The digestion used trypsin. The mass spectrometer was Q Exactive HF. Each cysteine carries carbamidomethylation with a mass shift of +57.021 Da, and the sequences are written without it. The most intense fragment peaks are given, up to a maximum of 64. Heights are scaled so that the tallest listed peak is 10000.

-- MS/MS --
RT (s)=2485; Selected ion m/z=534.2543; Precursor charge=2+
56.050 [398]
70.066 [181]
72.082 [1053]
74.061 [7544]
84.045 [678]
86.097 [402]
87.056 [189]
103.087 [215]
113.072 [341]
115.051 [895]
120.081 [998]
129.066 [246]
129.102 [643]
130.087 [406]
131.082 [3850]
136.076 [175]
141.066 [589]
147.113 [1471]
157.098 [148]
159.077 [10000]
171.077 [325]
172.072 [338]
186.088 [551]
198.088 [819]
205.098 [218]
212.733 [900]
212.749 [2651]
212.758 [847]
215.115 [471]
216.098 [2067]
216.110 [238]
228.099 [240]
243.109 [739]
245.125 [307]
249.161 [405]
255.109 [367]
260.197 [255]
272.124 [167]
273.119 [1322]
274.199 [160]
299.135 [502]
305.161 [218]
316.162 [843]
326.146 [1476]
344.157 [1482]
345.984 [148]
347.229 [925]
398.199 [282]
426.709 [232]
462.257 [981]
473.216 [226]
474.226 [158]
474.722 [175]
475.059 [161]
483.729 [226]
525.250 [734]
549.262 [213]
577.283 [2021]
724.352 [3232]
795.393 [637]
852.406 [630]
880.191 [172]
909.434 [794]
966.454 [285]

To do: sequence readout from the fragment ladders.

Since the precursor at m/z 534.2543 has charge 2+, its neutral mass is 1066.494 Da.

y ions read from the C-terminal end; the starting point is water plus a proton (19.018):
y1 147.113: +128.095 = K
y2 260.197: +113.084 = L/I
y3 347.229: +87.032 = S
y4 462.257: +115.028 = D
y5 577.283: +115.026 = D
y6 724.352: +147.069 = F
y7 795.393: +71.041 = A
y8 852.406: +57.013 = G
y9 909.434: +57.028 = G
y10 966.454: +57.020 = G
Step from the final y ion to the whole peptide (MH+): 101.05 = T

b series, N-terminal residue first, counted from a proton (1.007):
b2 159.077: +158.070 = tentatively A + S, or G + T, order unknown
b3 216.098: +57.021 = G
b4 273.119: +57.021 = G
b5 344.157: +71.038 = A

The matching peptide is TGGGAFDDSIK; 1066.493 Da is its calculated mass. The ladders do not distinguish L from I.

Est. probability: 0.99
Ion assignments: 74.06 -> a(1) | 86.10 -> imm L/I | 87.06 -> int GG-CO | 115.05 -> int GG | 120.08 -> imm F | 129.07 -> int GA | 129.10 -> y(1)-H2O | 130.09 -> y(1)-NH3 | 131.08 -> a(2) | 141.07 -> b(2)-H2O | 147.11 -> y(1) | 159.08 -> b(2) | 172.07 -> int GGG | 186.09 -> int GGA | 198.09 -> b(3)-H2O | 216.10 -> b(3) | 243.11 -> int GGGA | 245.13 -> a(4) | 255.11 -> b(4)-H2O | 260.20 -> y(2) | 273.12 -> b(4) | 316.16 -> a(5) | 326.15 -> b(5)-H2O | 344.16 -> b(5) | 347.23 -> y(3) | 398.20 -> y(7)^2+ | 426.71 -> y(8)^2+ | 462.26 -> y(4) | 473.22 -> b(6)-H2O | 474.72 -> y(10)-H2O^2+ | 483.73 -> y(10)^2+ | 525.25 -> precursor-H2O^2+ | 577.28 -> y(5) | 724.35 -> y(6) | 795.39 -> y(7) | 852.41 -> y(8) | 909.43 -> y(9) | 966.45 -> y(10)